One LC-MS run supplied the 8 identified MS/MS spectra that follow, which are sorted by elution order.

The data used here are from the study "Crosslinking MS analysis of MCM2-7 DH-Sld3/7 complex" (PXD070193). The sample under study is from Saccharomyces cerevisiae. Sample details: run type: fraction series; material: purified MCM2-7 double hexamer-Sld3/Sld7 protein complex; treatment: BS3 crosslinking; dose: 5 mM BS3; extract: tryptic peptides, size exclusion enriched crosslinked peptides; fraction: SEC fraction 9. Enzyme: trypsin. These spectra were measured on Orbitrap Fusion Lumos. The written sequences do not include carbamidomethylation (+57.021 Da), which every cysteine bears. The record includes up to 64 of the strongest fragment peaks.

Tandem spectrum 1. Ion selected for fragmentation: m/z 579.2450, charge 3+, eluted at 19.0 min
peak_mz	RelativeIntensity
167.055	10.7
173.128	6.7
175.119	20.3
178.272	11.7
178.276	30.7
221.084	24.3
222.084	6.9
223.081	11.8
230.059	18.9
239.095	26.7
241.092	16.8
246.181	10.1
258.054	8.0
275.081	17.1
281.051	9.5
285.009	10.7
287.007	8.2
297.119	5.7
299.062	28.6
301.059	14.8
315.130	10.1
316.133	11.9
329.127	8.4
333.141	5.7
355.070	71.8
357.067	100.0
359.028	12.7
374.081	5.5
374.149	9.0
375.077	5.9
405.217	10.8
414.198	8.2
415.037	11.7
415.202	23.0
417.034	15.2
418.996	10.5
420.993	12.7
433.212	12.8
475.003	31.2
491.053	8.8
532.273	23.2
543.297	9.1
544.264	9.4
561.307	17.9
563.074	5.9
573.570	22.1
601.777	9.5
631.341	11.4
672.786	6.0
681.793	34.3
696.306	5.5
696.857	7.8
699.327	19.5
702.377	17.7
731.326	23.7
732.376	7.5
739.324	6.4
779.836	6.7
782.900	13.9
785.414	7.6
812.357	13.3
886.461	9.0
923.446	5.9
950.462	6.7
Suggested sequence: CNVCDHTM(ox)AVEIDR (prob. 99%)
Protein's organism: Saccharomyces cerevisiae
Matched peaks:
| m/z | ion |
|---|---|
| 681.793 | y11^2 |
| 731.326 | y12^2 |
| 532.273 | y4 |
| 573.570 | precursor-17^3 |
| 175.119 | y1 |
| 699.327 | y12-64^2 |
| 702.377 | y6 |
| 275.081 | b2 |
| 631.341 | y5 |
| 601.777 | y10^2 |
| 544.264 | y9^2 |
| 374.149 | b3 |
| 886.461 | y8-64 |
| 258.054 | b2-17 |
| 785.414 | y7-64 |
| 779.836 | y13-17^2 |
| 950.462 | y8 |
| 672.786 | y11-18^2 |

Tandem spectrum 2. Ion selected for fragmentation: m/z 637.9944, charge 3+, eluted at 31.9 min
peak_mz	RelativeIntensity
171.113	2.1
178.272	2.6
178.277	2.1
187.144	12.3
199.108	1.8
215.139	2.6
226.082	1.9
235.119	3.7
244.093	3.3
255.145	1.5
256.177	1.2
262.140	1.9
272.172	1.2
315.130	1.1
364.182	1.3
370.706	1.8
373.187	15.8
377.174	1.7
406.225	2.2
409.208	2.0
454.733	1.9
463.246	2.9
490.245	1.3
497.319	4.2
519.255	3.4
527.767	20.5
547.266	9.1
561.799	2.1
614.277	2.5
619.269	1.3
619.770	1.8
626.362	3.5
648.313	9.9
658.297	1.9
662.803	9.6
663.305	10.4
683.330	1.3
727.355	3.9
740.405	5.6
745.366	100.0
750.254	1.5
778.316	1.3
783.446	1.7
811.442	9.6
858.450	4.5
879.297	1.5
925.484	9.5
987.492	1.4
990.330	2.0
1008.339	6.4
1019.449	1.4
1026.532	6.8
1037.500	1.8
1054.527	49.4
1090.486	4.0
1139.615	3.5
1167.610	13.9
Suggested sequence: VRIQENANEIPTGSMPR (prob. 99%)
Protein's organism: Saccharomyces cerevisiae
Matched peaks:
| m/z | ion |
|---|---|
| 745.366 | y7 |
| 1054.527 | b9 |
| 527.767 | b9^2 |
| 373.187 | y7^2 |
| 1167.610 | b10 |
| 648.313 | y6 |
| 811.442 | b7 |
| 925.484 | b8 |
| 547.266 | y5 |
| 1026.532 | a9 |
| 740.405 | b6 |
| 858.450 | y8 |
| 497.319 | b4 |
| 727.355 | y7-18 |
| 626.362 | b5 |
| 1139.615 | a10 |
| 519.255 | b9-17^2 |
| 244.093 | int. EN |
| 463.246 | b8^2 |
| 406.225 | b7^2 |
| 171.113 | int. PT-28 |
| 226.082 | int. EN-18 |
| 454.733 | b8-17^2 |
| 370.706 | b6^2 |
| 1037.500 | b9-17 |
| 199.108 | int. PT |
| 783.446 | a7 |
| 255.145 | y2-17 |
| 987.492 | y9 |
| 364.182 | y7-18^2 |
| 490.245 | y4 |
| 272.172 | y2 |
| 256.177 | b2 |
| 315.130 | int. ENA |

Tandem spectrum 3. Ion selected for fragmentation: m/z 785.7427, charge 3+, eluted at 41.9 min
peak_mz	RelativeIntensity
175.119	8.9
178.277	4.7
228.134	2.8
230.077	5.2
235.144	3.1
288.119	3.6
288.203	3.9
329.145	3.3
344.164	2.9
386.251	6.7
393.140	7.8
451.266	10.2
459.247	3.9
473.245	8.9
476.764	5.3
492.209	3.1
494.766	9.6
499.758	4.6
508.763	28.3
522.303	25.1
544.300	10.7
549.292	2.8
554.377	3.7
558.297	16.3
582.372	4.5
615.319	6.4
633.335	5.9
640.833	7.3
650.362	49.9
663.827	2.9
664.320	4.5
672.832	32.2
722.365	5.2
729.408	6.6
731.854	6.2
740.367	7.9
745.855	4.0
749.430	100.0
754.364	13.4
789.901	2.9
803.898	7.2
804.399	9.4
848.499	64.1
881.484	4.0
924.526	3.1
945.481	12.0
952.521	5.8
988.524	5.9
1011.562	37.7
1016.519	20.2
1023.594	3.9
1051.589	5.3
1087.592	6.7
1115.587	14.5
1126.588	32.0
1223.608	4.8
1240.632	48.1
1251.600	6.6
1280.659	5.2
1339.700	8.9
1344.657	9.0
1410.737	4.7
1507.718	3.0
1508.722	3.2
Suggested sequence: TKRPVM(ox)SEAVNDYVVQAYIR (prob. 99%)
Protein's organism: Saccharomyces cerevisiae
Matched peaks:
| m/z | ion |
|---|---|
| 749.430 | y6 |
| 848.499 | y7 |
| 650.362 | y5 |
| 1240.632 | y10 |
| 1011.562 | y8 |
| 672.832 | b12^2 |
| 1126.588 | y9 |
| 508.763 | b9^2 |
| 522.303 | y4 |
| 1016.519 | b9 |
| 558.297 | b10^2 |
| 1115.587 | b10 |
| 754.364 | b13^2 |
| 945.481 | b8 |
| 451.266 | y3 |
| 804.399 | b14^2 M+1 |
| 1344.657 | b12 |
| 473.245 | b8^2 |
| 175.119 | y1 |
| 1339.700 | y11 |
| 393.140 | int. NDY |
| 803.898 | b14^2 |
| 1087.592 | a10 |
| 386.251 | b3 |
| 729.408 | b6 |
| 615.319 | b11^2 |
| 988.524 | a9 |
| 633.335 | y5-17 |
| 952.521 | b9-64 |
| 1051.589 | b10-64 |
| 230.077 | int. ND |
| 1280.659 | b12-64 |
| 1223.608 | y10-17 |
| 1410.737 | y12 |
| 499.758 | b9-18^2 |
| 664.320 | b12-17^2 |
| 582.372 | b5 |
| 745.855 | b13-17^2 |
| 881.484 | b8-64 |
| 288.203 | y2 |
| 554.377 | a5 |
| 288.119 | int. SEA |
| 329.145 | int. VND |
| 1508.722 | b13 M+1 |
| 492.209 | int. VNDY |
| 1507.718 | b13 |
| 344.164 | int. PVM(ox) |
| 663.827 | b12-18^2 |
| 228.134 | int. VQ |
| 549.292 | b10-18^2 |

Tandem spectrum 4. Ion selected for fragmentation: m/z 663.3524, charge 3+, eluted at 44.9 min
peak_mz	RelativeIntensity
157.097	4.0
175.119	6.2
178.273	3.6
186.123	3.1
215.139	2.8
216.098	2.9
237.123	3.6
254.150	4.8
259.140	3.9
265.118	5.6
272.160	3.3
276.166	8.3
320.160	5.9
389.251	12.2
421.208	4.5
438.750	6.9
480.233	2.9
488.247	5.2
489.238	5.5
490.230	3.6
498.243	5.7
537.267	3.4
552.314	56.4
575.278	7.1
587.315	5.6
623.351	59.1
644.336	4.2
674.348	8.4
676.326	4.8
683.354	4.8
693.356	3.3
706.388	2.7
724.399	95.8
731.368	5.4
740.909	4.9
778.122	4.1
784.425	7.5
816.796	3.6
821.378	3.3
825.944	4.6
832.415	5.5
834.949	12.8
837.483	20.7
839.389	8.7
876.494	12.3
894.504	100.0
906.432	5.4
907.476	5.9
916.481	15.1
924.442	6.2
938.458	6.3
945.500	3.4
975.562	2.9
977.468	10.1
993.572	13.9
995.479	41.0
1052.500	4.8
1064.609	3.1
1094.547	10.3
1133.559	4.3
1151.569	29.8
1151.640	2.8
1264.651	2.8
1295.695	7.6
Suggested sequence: GVYTSGKGSSAVGLTAYITR (prob. 99%)
Protein's organism: Saccharomyces cerevisiae
Matched peaks:
| m/z | ion |
|---|---|
| 894.504 | y8 |
| 724.399 | y6 |
| 623.351 | y5 |
| 552.314 | y4 |
| 995.479 | b11 |
| 1151.569 | b13 |
| 837.483 | y7 |
| 916.481 | y18^2 |
| 993.572 | y9 |
| 834.949 | y17^2 |
| 876.494 | y8-18 |
| 389.251 | y3 |
| 1094.547 | b12 |
| 977.468 | b11-18 |
| 674.348 | b15-18^2 |
| 276.166 | y2 |
| 1295.695 | y13 |
| 784.425 | y16^2 |
| 438.750 | y8-18^2 |
| 924.442 | b10 |
| 175.119 | y1 |
| 320.160 | b3 |
| 907.476 | b19^2 |
| 498.243 | b11^2 |
| 265.118 | int. YT |
| 489.238 | b11-18^2 |
| 906.432 | b10-18 |
| 740.909 | y15^2 |
| 254.150 | int. GLT-18 |
| 683.354 | b15^2 |
| 676.326 | b7-17 |
| 825.944 | y17-18^2 |
| 421.208 | b4 |
| 1133.559 | b13-18 |
| 157.097 | b2 |
| 259.140 | y2-17 |
| 237.123 | int. YT-28 |
| 490.230 | b5-18 |
| 693.356 | b7 |
| 272.160 | int. GLT |
| 186.123 | y3-18^2 |
| 1064.609 | y10 |
| 975.562 | y9-18 |
| 215.139 | int. LT |
| 1151.640 | y11 |
| 1264.651 | b14 |
| 706.388 | y6-18 |

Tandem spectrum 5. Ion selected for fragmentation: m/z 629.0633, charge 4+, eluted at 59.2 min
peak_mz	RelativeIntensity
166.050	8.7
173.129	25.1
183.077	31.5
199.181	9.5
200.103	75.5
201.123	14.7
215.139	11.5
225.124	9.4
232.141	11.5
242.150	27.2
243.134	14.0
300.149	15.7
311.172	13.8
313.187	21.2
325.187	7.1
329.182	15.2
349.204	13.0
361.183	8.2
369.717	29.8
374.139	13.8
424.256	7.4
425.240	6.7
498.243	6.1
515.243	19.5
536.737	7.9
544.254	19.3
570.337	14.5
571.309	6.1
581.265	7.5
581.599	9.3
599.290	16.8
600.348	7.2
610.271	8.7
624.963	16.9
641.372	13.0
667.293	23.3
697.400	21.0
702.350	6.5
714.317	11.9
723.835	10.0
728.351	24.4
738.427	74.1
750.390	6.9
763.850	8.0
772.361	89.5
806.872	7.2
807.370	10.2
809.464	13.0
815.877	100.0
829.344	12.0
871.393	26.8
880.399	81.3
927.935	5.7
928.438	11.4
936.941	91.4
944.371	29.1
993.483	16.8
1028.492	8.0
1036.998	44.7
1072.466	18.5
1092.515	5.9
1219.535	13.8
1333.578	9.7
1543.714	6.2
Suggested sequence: AQLQSIIESPLNFKDDDTHEGR (prob. 99%)
Protein's organism: Saccharomyces cerevisiae
Matched peaks:
| m/z | ion |
|---|---|
| 815.877 | y14^2 |
| 936.941 | y16^2 |
| 772.361 | y13^2 |
| 880.399 | y15^2 |
| 200.103 | b2 |
| 1036.998 | y18^2 |
| 183.077 | b2-17 |
| 944.371 | y8 |
| 242.150 | int. QL |
| 871.393 | y15-18^2 |
| 173.129 | int. SI-28 |
| 667.293 | y11^2 |
| 313.187 | b3 |
| 515.243 | y13^3 |
| 544.254 | y14^3 |
| 1072.466 | y9 |
| 624.963 | y16^3 |
| 993.483 | y17^2 |
| 599.290 | y5 |
| 300.149 | y5^2 |
| 329.182 | int. LQS |
| 201.123 | int. SI |
| 243.134 | int. IE |
| 311.172 | int. LQS-18 |
| 1219.535 | y10 |
| 829.344 | y7 |
| 714.317 | y6 |
| 215.139 | int. IE-28 |
| 232.141 | y2 |
| 928.438 | y16-18^2 M+1 |
| 807.370 | y14-17^2 |
| 723.835 | y12^2 |
| 1333.578 | y11 |
| 225.124 | int. IE-18 |
| 610.271 | y10^2 |
| 361.183 | y3 |
| 1028.492 | y18-17^2 |
| 763.850 | y13-17^2 |
| 536.737 | y9^2 |
| 806.872 | y14-18^2 |
| 600.348 | int. PLNFK |
| 325.187 | int. PLN |
| 1543.714 | y13 |
| 498.243 | y4 |
| 1092.515 | y19-17^2 |
| 927.935 | y16-18^2 |

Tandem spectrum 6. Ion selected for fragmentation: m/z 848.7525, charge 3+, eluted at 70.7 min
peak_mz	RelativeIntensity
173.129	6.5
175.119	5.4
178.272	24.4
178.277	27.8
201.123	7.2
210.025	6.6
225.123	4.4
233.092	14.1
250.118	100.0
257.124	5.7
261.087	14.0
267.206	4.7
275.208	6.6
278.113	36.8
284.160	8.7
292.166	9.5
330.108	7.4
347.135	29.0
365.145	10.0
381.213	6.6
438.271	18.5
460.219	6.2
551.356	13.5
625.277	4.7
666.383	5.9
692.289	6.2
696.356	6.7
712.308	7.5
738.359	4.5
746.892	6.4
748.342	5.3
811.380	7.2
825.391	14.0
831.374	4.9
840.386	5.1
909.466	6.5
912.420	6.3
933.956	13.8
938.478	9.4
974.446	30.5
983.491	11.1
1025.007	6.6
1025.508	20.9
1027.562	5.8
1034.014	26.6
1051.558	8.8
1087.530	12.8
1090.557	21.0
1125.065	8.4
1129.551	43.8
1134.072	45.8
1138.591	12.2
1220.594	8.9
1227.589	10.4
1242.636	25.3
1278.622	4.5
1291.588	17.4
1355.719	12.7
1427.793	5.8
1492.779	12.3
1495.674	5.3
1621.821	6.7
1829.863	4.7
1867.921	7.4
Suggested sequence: NYSLTVNMEHLIGYNEDIYKK (prob. 99%)
Protein's organism: Saccharomyces cerevisiae
Matched peaks:
| m/z | ion |
|---|---|
| 250.118 | a2 |
| 1134.072 | y19^2 |
| 1129.551 | y9 |
| 278.113 | b2 |
| 347.135 | b3-18 |
| 1034.014 | y17^2 |
| 1242.636 | y10 |
| 1090.557 | y18^2 |
| 1025.508 | y17-17^2 |
| 438.271 | y3 |
| 261.087 | b2-17 |
| 933.956 | y15^2 |
| 551.356 | y4 |
| 1355.719 | y11 |
| 1492.779 | y12 |
| 983.491 | y16^2 |
| 365.145 | b3 |
| 292.166 | int. YK |
| 1125.065 | y19-18^2 |
| 201.123 | int. SL |
| 1621.821 | y13 |
| 275.208 | y2 |
| 1025.007 | y17-18^2 |
| 909.466 | y7 |
| 173.129 | int. SL-28 |
| 746.892 | y12^2 |
| 460.219 | b4-18 |
| 666.383 | y5 |

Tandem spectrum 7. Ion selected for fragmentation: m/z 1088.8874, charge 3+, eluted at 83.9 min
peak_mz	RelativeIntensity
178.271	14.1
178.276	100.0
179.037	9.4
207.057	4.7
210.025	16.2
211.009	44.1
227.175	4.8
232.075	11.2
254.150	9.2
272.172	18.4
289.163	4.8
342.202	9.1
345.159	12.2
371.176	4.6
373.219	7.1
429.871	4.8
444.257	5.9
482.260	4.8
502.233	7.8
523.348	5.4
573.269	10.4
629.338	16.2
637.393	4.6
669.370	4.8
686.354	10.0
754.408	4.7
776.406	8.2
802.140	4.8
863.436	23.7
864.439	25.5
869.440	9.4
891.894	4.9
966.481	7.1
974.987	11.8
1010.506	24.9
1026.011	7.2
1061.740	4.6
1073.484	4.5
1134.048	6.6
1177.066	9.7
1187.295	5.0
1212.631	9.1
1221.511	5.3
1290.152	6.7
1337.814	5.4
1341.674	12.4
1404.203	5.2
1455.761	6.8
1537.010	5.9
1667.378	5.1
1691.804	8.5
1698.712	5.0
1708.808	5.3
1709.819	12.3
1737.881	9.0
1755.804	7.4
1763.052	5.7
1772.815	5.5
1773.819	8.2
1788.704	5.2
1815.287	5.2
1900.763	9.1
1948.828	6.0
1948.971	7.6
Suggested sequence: ACILDILLSSETPNPDAIEASNGTIQEHKK (prob. 90%)
Protein's organism: Saccharomyces cerevisiae
Matched peaks:
| m/z | ion |
|---|---|
| 1341.674 | y12 |
| 345.159 | b3 |
| 974.987 | y18^2 |
| 232.075 | b2 |
| 573.269 | b5 |
| 686.354 | b6 |
| 1177.066 | y22^2 |
| 869.440 | y16^2 |
| 1212.631 | y11 |
| 342.202 | int. ILD |
| 1737.881 | y16 |
| 502.233 | int. CILD |
| 1948.971 | y18 |
| 966.481 | y18-17^2 |
| 1290.152 | y24^2 |
| 1404.203 | y26^2 |
| 669.370 | y5 |

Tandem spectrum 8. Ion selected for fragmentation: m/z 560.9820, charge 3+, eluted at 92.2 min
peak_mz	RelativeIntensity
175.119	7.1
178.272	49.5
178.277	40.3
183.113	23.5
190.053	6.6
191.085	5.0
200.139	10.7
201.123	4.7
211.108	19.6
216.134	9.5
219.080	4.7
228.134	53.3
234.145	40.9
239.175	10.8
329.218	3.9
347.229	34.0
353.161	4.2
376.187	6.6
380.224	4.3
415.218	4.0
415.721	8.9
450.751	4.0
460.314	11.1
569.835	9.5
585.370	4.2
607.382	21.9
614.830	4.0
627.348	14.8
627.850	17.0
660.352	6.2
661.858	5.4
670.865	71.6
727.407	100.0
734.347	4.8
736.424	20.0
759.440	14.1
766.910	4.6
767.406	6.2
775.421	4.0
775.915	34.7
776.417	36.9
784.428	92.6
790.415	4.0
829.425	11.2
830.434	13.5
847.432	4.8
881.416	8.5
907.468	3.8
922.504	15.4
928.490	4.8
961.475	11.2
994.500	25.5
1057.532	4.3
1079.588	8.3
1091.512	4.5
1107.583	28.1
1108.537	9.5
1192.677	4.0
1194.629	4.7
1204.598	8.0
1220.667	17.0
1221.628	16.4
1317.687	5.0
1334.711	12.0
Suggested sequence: LNLSDRFVEFILSK (prob. 99%)
Protein's organism: Saccharomyces cerevisiae
Matched peaks:
| m/z | ion |
|---|---|
| 727.407 | y12^2 |
| 784.428 | y13^2 |
| 670.865 | y11^2 |
| 228.134 | b2 |
| 234.145 | y2 |
| 776.417 | y13-17^2 M+1 |
| 775.915 | y13-17^2 |
| 347.229 | y3 |
| 183.113 | int. LS-18 |
| 607.382 | y5 |
| 736.424 | y6 |
| 211.108 | b2-17 |
| 627.850 | y10^2 M+1 |
| 1221.628 | b10 |
| 627.348 | y10^2 |
| 1334.711 | b11 |
| 829.425 | b7-17 |
| 460.314 | y4 |
| 200.139 | a2 |
| 569.835 | y9^2 |
| 216.134 | y2-18 |
| 1204.598 | b10-17 |
| 376.187 | int. FVE |
| 661.858 | y11-18^2 |
| 1317.687 | b11-17 |
| 928.490 | b8-17 |
| 201.123 | int. LS |
| 1057.532 | b9-17 |
| 775.421 | y13-18^2 |
| 415.218 | b7-17^2 |
| 329.218 | y3-18 |